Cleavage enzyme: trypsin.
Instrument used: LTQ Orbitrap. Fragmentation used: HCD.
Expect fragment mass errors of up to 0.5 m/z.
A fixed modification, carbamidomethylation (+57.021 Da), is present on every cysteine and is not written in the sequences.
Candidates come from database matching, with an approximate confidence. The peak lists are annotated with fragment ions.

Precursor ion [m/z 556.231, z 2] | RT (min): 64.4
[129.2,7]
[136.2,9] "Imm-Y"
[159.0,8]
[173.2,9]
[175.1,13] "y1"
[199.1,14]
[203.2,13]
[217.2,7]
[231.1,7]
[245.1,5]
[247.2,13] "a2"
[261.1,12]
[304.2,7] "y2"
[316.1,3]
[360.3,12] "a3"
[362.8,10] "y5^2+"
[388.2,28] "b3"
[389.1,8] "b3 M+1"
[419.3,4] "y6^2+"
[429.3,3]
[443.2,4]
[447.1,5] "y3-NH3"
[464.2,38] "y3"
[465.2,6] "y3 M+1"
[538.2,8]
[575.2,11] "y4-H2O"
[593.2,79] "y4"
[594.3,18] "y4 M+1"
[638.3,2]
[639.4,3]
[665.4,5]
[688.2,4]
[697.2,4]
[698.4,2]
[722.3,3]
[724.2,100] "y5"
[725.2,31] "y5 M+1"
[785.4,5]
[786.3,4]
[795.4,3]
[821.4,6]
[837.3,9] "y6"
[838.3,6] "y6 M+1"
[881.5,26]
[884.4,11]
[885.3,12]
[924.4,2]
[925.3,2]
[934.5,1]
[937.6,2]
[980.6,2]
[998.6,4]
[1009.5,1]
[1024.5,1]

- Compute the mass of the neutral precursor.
  The neutral mass is 1110.447 Da, from (m/z − 1.00728) × 2.

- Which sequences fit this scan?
  [-17.0265]-QYIMECER
Estimated confidence: 0.99
Other candidates: none

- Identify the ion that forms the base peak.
  Peak at m/z 724.2, assigned y5: the last 5 residues (MECER), charge 1+.